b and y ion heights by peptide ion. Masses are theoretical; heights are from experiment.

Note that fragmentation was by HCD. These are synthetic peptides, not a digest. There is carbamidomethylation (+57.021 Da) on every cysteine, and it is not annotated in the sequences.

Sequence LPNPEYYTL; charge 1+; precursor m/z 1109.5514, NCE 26
551.282 39 b5
714.346 88 b6
785.372 100 y6
877.409 84 b7
899.415 22 y7
978.457 57 b8

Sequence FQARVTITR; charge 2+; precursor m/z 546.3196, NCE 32
175.119 100 y1
245.653 2 y4++
276.134 37 b2
276.167 8 y2
347.171 4 b3
352.198 3 b6++
373.238 3 y6++
389.251 5 y3
408.756 12 y7++
459.264 3 b8++
472.785 6 y8++
490.298 19 y4
503.272 12 b4
589.367 30 y5
602.341 6 b5
703.389 14 b6
816.473 25 b7
917.520 28 b8

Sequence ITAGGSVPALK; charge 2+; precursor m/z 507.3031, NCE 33
147.113 22 y1
215.139 60 b2
260.197 6 y2
331.234 3 y3
343.198 2 b4
400.237 4 y9++
428.287 98 y4
450.761 8 y10++
527.355 7 y5
614.387 6 y6
671.409 21 y7
728.430 62 y8
799.467 100 y9
900.515 36 y10

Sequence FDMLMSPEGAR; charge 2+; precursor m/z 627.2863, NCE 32
175.119 12 y1
263.103 54 b2
265.140 1 y5++
303.178 11 y3
394.143 39 b3
432.220 2 y4
507.227 6 b4
529.273 37 y5
616.305 74 y6
747.345 100 y7
860.429 38 y8
991.470 17 y9
1106.497 8 y10